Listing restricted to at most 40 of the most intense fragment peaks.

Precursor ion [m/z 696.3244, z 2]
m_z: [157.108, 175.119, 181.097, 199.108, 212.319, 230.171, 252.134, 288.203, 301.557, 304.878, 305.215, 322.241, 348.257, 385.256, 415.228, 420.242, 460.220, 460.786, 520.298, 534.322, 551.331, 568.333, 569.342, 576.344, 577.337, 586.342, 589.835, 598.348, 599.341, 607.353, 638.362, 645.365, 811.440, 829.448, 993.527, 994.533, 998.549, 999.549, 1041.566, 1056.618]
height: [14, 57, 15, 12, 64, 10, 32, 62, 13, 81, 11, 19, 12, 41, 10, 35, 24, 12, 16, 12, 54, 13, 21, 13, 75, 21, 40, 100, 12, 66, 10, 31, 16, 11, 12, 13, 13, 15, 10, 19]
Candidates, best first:
#1 (tmtpro)-DRS(ph)PS(ph)PLR, 0.99
Modified residues: a TMTpro tag on the N-terminus, phosphorylation on S3 and phosphorylation on S5
Theoretical neutral mass: 1390.6332 Da
Precursor error: +0.8 ppm
Share of listed intensity explained: 28%
Bonds covered: 5 of 7
From protein: Calcium-regulated heat stable protein 1 (Carhsp1, Q9CR86)
Taxon: Mus musculus
Neutral mass: 1390.634 Da
Order not fixed by the main ion series: S3-S5
Annotation: y2 288.203, y1 175.119, y5-H3PO4 551.331, y3 385.256, b1 420.242, b3-H3PO4 645.365, y1-H2O 157.108, b2 576.344, whole tag 305.215

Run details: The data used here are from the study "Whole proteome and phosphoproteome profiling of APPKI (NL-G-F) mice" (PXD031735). The specimen is from Mus musculus. The sample: material: brain. Digestion protease: trypsin. Precursors were fragmented using HCD; instrument: Q Exactive HF.